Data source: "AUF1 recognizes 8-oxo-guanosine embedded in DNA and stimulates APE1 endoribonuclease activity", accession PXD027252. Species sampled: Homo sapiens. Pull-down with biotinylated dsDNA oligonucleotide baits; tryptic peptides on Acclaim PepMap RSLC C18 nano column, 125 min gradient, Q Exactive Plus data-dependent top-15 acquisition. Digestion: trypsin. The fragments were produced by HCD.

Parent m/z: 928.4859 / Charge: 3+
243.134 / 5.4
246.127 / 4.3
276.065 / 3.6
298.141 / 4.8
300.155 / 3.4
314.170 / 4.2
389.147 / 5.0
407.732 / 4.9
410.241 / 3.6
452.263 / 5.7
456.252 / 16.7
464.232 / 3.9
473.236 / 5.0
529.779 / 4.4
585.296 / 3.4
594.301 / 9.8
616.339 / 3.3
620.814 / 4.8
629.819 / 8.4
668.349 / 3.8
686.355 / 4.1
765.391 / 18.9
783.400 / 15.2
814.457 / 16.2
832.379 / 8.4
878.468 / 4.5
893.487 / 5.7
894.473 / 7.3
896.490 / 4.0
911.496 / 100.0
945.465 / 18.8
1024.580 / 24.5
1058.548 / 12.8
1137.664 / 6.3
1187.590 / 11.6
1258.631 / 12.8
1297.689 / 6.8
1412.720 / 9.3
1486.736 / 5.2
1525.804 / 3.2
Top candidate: KDGNASGTTLLEALDC(cam)ILPPTRPTDK (confidence 0.90)
Modified residues: carbamidomethylation on C16
Precursor mass error: +6.7 ppm
Backbone bonds with an ion: 11 of 25
Order not shown by the fragments: K1-T9, P19-T21, R22-K26
Annotated peaks: 243.13 = int. LE, 276.07 = int. DC(cam), 300.16 = int. ALD, 314.17 = int. LEA, 389.15 = int. LDC(cam), 452.26 = int. PPTR, 456.25 = y8++, 464.23 = b10-H2O++, 473.24 = b10++, 529.78 = b11++, 585.30 = b12-H2O++, 594.30 = b12++, 616.34 = y5+, 620.81 = b13-H2O++, 629.82 = b13++, 686.36 = b14++, 832.38 = b9+, 893.49 = y8-H2O+, 894.47 = y8-NH3+, 911.50 = y8+, 945.47 = b10+, 1024.58 = y9+, 1058.55 = b11+, 1137.66 = y10+, 1187.59 = b12+, 1258.63 = b13+, 1297.69 = y11+, 1412.72 = y12+, 1486.74 = b15+, 1525.80 = y13+